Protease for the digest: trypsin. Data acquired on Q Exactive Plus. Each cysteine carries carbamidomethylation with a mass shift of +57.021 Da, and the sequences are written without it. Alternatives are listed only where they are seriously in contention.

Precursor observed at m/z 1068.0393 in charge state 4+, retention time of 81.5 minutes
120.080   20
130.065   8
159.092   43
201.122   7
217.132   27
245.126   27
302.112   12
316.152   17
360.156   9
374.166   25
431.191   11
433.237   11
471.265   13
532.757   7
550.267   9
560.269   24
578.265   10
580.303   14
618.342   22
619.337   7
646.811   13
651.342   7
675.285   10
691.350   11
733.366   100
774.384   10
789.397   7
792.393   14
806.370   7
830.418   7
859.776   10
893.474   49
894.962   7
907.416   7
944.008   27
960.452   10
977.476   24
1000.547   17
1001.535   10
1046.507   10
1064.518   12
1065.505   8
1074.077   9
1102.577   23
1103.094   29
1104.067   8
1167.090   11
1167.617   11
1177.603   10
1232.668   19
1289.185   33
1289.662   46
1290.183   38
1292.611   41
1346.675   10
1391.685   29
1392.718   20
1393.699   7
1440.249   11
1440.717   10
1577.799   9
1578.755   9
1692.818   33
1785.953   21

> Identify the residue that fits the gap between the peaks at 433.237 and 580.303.
The difference is 147.066, which corresponds to phenylalanine (F), residue mass 147.068.

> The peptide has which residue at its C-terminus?
Lysine [K].

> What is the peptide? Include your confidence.
#1 RTNVFDPFSLDVWDPFEGFLTPGLTNAPAKDVAAFTNAK (0.99)

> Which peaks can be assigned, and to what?
120.080	immonium F
159.092	immonium W
201.122	y2-NH3
217.132	internal PF-CO
245.126	internal PF
302.112	internal WD
316.152	internal SLD
360.156	internal FDP
431.191	internal PFEG
433.237	y4
471.265	b4
532.757	b9(2+)
560.269	internal PFSLD
580.303	y5
618.342	b5
646.811	b11(2+)
651.342	y6
733.366	b6
789.397	b13(2+)
830.418	b7
859.776	y25(3+)
893.474	y18(2+)
944.008	y19(2+)
960.452	b8-NH3
977.476	b8
1000.547	y20(2+)
1046.507	b9-H2O
1064.518	b9
1074.077	y21(2+)
1102.577	y22(2+)
1167.090	y23(2+)
1177.603	b10
1232.668	y12
1289.185	y25(2+)
1292.611	b11
1346.675	y26(2+)
1391.685	b12
1577.799	b13
1692.818	b14
1785.953	y18

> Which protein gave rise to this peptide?
17.4 kDa class I heat shock protein (HSP17.4A, P19036), residues 12 to 50; number of other genes with the same peptide: 1.

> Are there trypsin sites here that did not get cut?
Yes, 2: after R1 and K30.

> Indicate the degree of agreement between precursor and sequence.
The mass error is +1.5 ppm, as the calculated m/z is 1068.0377.

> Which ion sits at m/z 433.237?
m/z 433.237 is identified as y4, representing the last 4 residues (TNAK), charge 1+.